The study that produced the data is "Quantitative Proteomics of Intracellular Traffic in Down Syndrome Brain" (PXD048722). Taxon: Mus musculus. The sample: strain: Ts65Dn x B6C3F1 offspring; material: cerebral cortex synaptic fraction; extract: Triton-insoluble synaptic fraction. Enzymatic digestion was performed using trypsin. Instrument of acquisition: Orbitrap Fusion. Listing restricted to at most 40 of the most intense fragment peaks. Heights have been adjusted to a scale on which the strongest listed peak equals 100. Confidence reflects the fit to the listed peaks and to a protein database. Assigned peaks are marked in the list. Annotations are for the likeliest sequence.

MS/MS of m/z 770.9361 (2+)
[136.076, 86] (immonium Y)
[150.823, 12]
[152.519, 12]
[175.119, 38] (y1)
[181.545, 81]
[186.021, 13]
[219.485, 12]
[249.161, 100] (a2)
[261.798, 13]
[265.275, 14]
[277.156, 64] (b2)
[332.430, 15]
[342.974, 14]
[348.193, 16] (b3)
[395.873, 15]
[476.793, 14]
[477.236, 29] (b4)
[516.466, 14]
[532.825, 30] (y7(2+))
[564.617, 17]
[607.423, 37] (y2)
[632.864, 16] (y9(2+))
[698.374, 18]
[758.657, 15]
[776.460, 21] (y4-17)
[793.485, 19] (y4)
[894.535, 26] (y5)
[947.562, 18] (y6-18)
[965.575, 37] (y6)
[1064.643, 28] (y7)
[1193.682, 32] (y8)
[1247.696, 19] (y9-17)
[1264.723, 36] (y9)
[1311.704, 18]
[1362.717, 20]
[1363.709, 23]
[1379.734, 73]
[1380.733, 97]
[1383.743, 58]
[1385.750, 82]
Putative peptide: YLAEVATGEK(+304.21)R
ID confidence: 0.99
Runners-up: none found
PTMs: a TMTpro tag on K10 | Formula: C62[13C]7H114N16[15N]2O21 | Error: -0.3 ppm | Matched intensity: 50% | Cleavages seen: 8 of 10 | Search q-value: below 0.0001 | Organism: Mus musculus | Precursor neutral mass: 1539.858 Da | Residues the ladder does not order: Y1-L2, G8-E9